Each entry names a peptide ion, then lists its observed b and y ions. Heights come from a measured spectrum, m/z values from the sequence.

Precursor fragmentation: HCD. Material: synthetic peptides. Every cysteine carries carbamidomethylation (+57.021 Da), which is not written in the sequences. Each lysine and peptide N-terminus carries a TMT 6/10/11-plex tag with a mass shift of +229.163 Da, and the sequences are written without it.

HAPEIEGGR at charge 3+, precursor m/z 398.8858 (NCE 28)
175.119(70) (y1)
184.118(80) (b1 2+)
219.637(100) (b2 2+)
232.140(20) (y2)
266.148(80) (y5 2+)
268.163(140) (b3 2+)
289.162(430) (y3)
332.684(689) (b4 2+)
367.229(539) (b1)
379.196(729) (y7 2+)
389.226(130) (b5 2+)
414.714(30) (y8 2+)
418.204(769) (y4)
438.266(999) (b2)
453.748(50) (b6 2+)
531.289(579) (y5)
660.331(290) (y6)
664.362(360) (b4)
757.384(130) (y7)
777.446(30) (b5)

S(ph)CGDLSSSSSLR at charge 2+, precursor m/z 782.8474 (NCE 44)
175.119(999) (y1)
288.203(150) (y2)
375.235(100) (y3)
397.169(90) (b1)
462.267(90) (y4)
549.299(90) (y5)
557.199(60) (b2)
614.221(20) (b3)
636.331(110) (y6)
723.363(130) (y7)
729.248(170) (b4)
836.447(380) (y8)
842.332(30) (b5)
951.474(30) (y9)
1008.496(60) (y10)
1168.526(30) (y11)

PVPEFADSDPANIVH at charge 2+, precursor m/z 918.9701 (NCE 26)
156.077(949) (y1)
255.145(579) (y2)
368.229(110) (y3)
426.291(60) (b2)
482.272(70) (y4)
650.362(839) (y6)
652.387(80) (b4)
799.455(40) (b5)
852.421(90) (y8)
870.492(70) (b6)
985.519(130) (b7)
1072.551(40) (b8)
1187.578(999) (b9)
1355.668(60) (b11)
1469.711(110) (b12)
1582.795(140) (b13)
1681.864(160) (b14)

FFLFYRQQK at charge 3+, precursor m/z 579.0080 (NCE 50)
376.276(290) (y1)
377.239(819) (b1)
504.334(130) (y2)
524.307(999) (b2)
552.316(20) (b6 2+)
632.393(90) (y3)
637.391(519) (b3)
784.460(160) (b4)
947.523(50) (b5)

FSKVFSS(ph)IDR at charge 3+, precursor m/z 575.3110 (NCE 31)
175.119(999) (y1)
290.146(90) (y2)
377.239(70) (b1)
403.230(140) (y3)
411.268(140) (b3 2+)
460.802(250) (b4 2+)
464.271(30) (b2)
534.336(549) (b5 2+)
577.852(90) (b6 2+)
775.407(80) (b9 2+)

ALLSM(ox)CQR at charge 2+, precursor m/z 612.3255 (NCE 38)
175.119(999) (y1)
301.207(320) (b1)
303.178(70) (y2)
414.291(330) (b2)
463.208(60) (y3)
527.375(300) (b3)
614.407(270) (b4)
761.443(50) (b5)
810.360(30) (y6)

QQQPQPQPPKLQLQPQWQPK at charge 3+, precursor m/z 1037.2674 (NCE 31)
358.229(153) (b1)
376.276(97) (y1)
473.328(888) (y2)
486.287(180) (b2)
506.793(55) (y6 2+)
601.387(139) (y3)
614.346(736) (b3)
711.399(28) (b4)
787.466(139) (y4)
808.470(180) (b10 2+)
839.457(458) (b5)
865.012(194) (b11 2+)
915.525(42) (y5)
926.564(28) (y11 2+)
929.041(278) (b12 2+)
975.090(28) (y12 2+)
985.583(333) (b13 2+)
1012.578(819) (y6)
1023.617(999) (y13 2+)
1049.612(930) (b14 2+)
1064.569(555) (b7)
1098.139(14) (b15 2+)
1136.172(444) (y15 2+)
1140.636(125) (y7)
1161.621(14) (b8)
1162.168(139) (b16 2+)
1200.202(14) (y16 2+)
1248.728(472) (y17 2+)
1253.720(83) (y8)
1255.208(111) (b17 2+)
1312.757(28) (y18 2+)
1319.237(291) (b18 2+)
1376.787(55) (y19 2+)
1381.779(69) (y9)
1494.863(42) (y10)

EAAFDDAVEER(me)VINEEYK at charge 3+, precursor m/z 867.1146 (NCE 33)
359.213(190) (b1)
376.276(110) (y1)
430.250(110) (b2)
501.287(100) (b3)
539.339(140) (y2)
647.372(190) (y8 2+)
648.355(60) (b4)
668.382(90) (y3)
711.893(579) (y9 2+)
738.862(50) (b11 2+)
763.382(210) (b5)
776.414(30) (y10 2+)
788.396(20) (b12 2+)
797.424(60) (y4)
825.949(30) (y11 2+)
844.938(30) (b13 2+)
861.467(999) (y12 2+)
878.409(310) (b6)
901.960(30) (b14 2+)
911.467(120) (y5)
918.981(330) (y13 2+)
949.446(90) (b7)
966.481(70) (b15 2+)
976.494(70) (y14 2+)
1024.551(100) (y6)
1031.002(120) (b16 2+)
1048.515(80) (b8)
1050.028(90) (y15 2+)
1085.547(100) (y16 2+)
1112.534(40) (b17 2+)
1121.065(180) (y17 2+)
1123.620(60) (y7)
1177.557(150) (b9)
1306.600(40) (b10)

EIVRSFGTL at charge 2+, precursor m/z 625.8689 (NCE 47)
132.102(220) (y1)
233.150(180) (y2)
359.213(859) (b1)
364.237(190) (b4 2+)
472.297(999) (b2)
509.798(40) (b7 2+)
560.322(60) (b8 2+)
571.365(490) (b3)
680.373(60) (y6)
779.441(300) (y7)
892.525(110) (y8)

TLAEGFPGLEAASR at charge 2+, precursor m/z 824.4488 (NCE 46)
175.119(659) (y1)
262.151(140) (y2)
331.218(999) (b1)
333.188(110) (y3)
404.225(490) (y4)
444.302(589) (b2)
515.339(440) (b3)
533.268(70) (y5)
644.382(360) (b4)
646.352(40) (y6)
701.403(649) (b5)
703.373(50) (y7)
800.426(230) (y8)
848.472(290) (b6)
945.524(10) (b7)
947.495(20) (y9)
1002.546(120) (b8)
1004.516(150) (y10)
1133.559(30) (y11)
1204.596(50) (y12)
1317.680(30) (y13)

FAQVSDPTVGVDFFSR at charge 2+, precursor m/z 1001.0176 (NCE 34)
175.119(80) (y1)
262.151(20) (y2)
377.239(250) (b1)
409.219(20) (y3)
448.276(200) (b2)
556.288(460) (y4)
576.334(330) (b3)
671.315(40) (y5)
675.403(190) (b4)
762.435(80) (b5)
827.405(70) (y7)
877.462(869) (b6)
926.473(30) (y8)
1027.521(10) (y9)
1075.562(40) (b8)
1124.573(999) (y10)
1174.631(40) (b9)
1231.652(20) (b10)
1239.600(30) (y11)
1326.632(100) (y12)
1330.720(20) (b11)
1425.701(50) (y13)
1445.747(60) (b12)
1553.759(20) (y14)
1624.797(40) (y15)

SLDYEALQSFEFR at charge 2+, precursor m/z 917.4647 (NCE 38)
175.119(519) (y1)
317.202(599) (b1)
322.187(859) (y2)
430.286(210) (b2)
451.230(60) (y3)
545.313(999) (b3)
598.298(60) (y4)
685.330(90) (y5)
708.377(160) (b4)
813.389(60) (y6)
837.419(370) (b5)
908.456(519) (b6)
926.473(70) (y7)
997.510(200) (y8)
1021.540(180) (b7)
1126.553(70) (y9)
1149.599(80) (b8)
1236.631(40) (b9)
1289.616(320) (y10)
1404.643(90) (y11)
1512.742(20) (b11)
1517.727(50) (y12)
1659.810(30) (b12)

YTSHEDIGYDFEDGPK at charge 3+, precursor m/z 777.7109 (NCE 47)
237.168(40) (y2 2+)
359.690(350) (b4 2+)
376.276(380) (y1)
393.234(330) (b1)
424.211(260) (b5 2+)
473.328(250) (y2)
481.724(769) (b6 2+)
494.281(420) (b2)
530.350(470) (y3)
566.777(30) (b8 2+)
581.313(999) (b3)
645.377(70) (y4)
718.372(100) (b4)
774.419(20) (y5)
847.415(30) (b5)
921.488(10) (y6)
962.442(70) (b6)